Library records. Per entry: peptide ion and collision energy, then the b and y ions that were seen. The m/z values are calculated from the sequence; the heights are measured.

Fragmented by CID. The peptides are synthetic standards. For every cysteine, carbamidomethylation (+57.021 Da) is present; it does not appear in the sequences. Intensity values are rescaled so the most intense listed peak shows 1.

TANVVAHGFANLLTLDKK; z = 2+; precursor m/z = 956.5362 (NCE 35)
275.208 | 0.08 <y2>
386.203 | 0.08 <b4>
390.235 | 0.04 <y3>
449.233 | 0.04 <b9++>
485.272 | 0.12 <b5>
503.319 | 0.06 <y4>
508.311 | 0.10 <y9++>
556.309 | 0.08 <b6>
581.845 | 0.06 <y10++>
598.315 | 0.10 <b12++>
604.366 | 0.16 <y5>
610.356 | 0.10 <y11++>
678.885 | 0.14 <y12++>
693.368 | 0.26 <b7>
705.380 | 0.10 <b14++>
714.404 | 0.16 <y13++>
717.451 | 0.12 <y6>
750.389 | 0.20 <b8>
761.922 | 0.04 <b15++>
763.938 | 0.14 <y14++>
813.472 | 0.24 <y15++>
819.436 | 0.10 <b16++>
830.535 | 0.20 <y7>
870.494 | 0.24 <y16++>
883.483 | 0.30 <b17++>
897.458 | 0.16 <b9>
906.012 | 0.12 <y17++>
944.578 | 0.26 <y8>
968.495 | 0.06 <b10>
1015.615 | 0.22 <y9>
1082.538 | 0.30 <b11>
1162.683 | 0.28 <y10>
1195.622 | 0.22 <b12>
1219.704 | 1.00 <y11>
1308.706 | 0.40 <b13>
1356.763 | 0.88 <y12>
1409.754 | 0.26 <b14>
1427.801 | 0.66 <y13>
1522.838 | 0.22 <b15>
1526.869 | 0.24 <y14>
1637.865 | 0.80 <b16>
1765.960 | 0.14 <b17>

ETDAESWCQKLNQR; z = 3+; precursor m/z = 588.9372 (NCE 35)
329.703 | 0.04 <y5++>
393.733 | 0.02 <y6++>
417.162 | 0.05 <b4>
473.748 | 0.11 <y7++>
530.305 | 0.03 <y4>
546.204 | 0.01 <b5>
566.788 | 0.13 <y8++>
610.304 | 1.00 <y9++>
674.796 | 0.50 <b11++>
710.344 | 0.07 <y11++>
767.857 | 0.13 <y12++>

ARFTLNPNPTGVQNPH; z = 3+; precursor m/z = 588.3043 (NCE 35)
253.130 | 0.04 <y2>
326.164 | 0.09 <y6++>
352.198 | 0.02 <b6++>
367.172 | 0.04 <y3>
400.724 | 0.04 <b7++>
425.214 | 1.00 <y8++>
457.746 | 0.47 <b8++>
476.262 | 0.02 <b4>
495.231 | 0.11 <y4>
506.272 | 0.07 <b9++>
530.762 | 0.80 <y10++>
556.796 | 0.24 <b10++>
594.299 | 0.04 <y5>
634.841 | 0.07 <b12++>
651.321 | 0.38 <y6>
698.870 | 0.09 <b13++>
703.389 | 0.87 <b6>
752.369 | 0.13 <y7>
755.892 | 0.09 <b14++>
768.384 | 0.02 <y14++>
804.418 | 0.09 <b15++>
849.421 | 0.76 <y8>
914.484 | 0.44 <b8>

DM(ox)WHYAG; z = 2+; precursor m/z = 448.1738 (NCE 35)
147.076 | 0.03 <y2>
263.070 | 0.19 <b2>
310.140 | 0.05 <y3>
317.143 | 0.02 <y5++>
375.139 | 0.11 <b5++>
390.660 | 0.16 <y6++>
410.658 | 1.00 <b6++>
586.208 | 0.09 <b4>
633.278 | 0.47 <y5>
749.271 | 0.12 <b5>
820.308 | 0.04 <b6>